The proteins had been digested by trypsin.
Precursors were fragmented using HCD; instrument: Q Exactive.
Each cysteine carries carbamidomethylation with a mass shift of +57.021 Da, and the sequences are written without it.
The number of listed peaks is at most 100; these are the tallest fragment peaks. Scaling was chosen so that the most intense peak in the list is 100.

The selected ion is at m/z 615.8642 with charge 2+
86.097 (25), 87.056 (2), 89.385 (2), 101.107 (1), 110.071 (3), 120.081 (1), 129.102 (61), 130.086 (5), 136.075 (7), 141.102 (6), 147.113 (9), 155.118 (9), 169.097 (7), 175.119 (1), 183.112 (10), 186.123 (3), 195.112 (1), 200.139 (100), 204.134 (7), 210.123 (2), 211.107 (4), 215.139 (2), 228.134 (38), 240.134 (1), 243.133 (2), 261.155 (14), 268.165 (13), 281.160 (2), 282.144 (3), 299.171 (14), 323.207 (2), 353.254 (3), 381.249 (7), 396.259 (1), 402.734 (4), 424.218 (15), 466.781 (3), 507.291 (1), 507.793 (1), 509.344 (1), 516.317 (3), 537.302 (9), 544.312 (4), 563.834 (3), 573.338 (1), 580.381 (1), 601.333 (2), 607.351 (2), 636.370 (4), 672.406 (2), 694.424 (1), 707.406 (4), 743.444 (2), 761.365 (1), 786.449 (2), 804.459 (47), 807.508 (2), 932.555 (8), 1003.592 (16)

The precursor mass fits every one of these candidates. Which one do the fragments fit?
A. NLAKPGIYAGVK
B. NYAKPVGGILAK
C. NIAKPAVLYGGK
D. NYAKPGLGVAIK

Option C: NIAKPAVLYGGK. The b and y ion matches total 11 for A, 2 for B, 16 for C and 1 for D.

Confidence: very high, 99%
Peak labels: y1 at 147.113, y2 at 204.134, y3 at 261.155, y4 at 424.218, y5 at 537.302, y6 at 636.370, y7 at 707.406, y8 at 804.459, y8++ at 402.734, y9 at 932.555, y9++ at 466.781, y10 at 1003.592, b2 at 228.134, b3 at 299.171, b7 at 694.424, b8 at 807.508, y1-H2O at 129.102, y1-NH3 at 130.086, y2-H2O at 186.123, b2-H2O at 210.123, b2-NH3 at 211.107, b3-H2O at 281.160, b3-NH3 at 282.144, b5-NH3 at 507.291, a1 at 87.056, a2 at 200.139, precursor-NH3++ at 607.351, int(PA-CO) at 141.102, int(PA) at 169.097, int(PAV) at 268.165, int(PAVL) at 381.249, int(KPAV) at 396.259, int(PAVLY) at 544.312, int(PAVLYG) at 601.333, immonium L/I at 86.097, immonium K at 101.107, immonium Y at 136.075